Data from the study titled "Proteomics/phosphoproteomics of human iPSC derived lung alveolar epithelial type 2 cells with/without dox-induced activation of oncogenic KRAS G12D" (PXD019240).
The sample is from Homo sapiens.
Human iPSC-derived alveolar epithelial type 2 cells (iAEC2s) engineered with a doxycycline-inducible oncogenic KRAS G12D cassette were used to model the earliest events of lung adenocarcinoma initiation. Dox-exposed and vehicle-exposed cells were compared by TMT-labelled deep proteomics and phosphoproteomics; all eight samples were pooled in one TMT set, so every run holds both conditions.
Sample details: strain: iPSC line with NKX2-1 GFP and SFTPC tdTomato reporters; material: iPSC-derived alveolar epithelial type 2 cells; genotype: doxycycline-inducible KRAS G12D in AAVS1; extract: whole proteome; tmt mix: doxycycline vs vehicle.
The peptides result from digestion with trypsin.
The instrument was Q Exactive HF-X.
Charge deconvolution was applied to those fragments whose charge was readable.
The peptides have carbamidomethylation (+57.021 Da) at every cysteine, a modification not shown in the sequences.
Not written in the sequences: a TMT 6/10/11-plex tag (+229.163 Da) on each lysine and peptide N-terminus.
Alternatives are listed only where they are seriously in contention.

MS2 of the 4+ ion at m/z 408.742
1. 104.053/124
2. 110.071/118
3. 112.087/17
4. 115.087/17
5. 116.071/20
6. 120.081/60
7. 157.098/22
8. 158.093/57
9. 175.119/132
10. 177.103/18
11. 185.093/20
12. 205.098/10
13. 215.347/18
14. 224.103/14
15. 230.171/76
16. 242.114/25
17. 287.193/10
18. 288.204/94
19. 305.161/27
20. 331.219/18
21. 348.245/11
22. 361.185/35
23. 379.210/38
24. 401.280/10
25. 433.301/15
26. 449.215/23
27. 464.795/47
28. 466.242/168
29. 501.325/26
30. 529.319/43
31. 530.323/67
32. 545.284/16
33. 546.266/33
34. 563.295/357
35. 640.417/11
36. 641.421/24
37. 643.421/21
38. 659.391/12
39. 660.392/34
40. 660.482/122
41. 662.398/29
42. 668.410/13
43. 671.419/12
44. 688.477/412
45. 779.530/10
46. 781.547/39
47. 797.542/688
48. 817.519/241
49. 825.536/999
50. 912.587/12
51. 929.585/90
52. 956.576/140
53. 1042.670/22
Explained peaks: imm. M 104.053; imm. H 110.071; imm. R-NH3 112.087; imm. F 120.081; int. PS-CO 157.098; y1-NH3 158.093; y1 175.119; int. GF-CO 177.103; int. PS 185.093; int. GF 205.098; int. PSG-H2O 224.103; tag ion 230.171; int. PSG 242.114; y2-NH3 305.161; b1 331.219; y3 379.210; y4-NH3 449.215; y4 466.242; y5-H2O 545.284; y5-NH3 546.266; y5 563.295; a2 660.482; b2 688.477; a3 797.542; b3 825.536; b4 956.576
Peptide call: TKHMLPSGFR
Conf.: very strong
PTMs: only the fixed ones
Formula: C68[13C]8H124N18[15N]2O17S
Calculated mass: 1630.9383 Da
Source protein: Large ribosomal subunit protein eL32 (RPL32, P62910)
Position in protein: 66-75
Precursor neutral mass: 1630.939 Da
Residues whose order the peaks leave open: G8-F9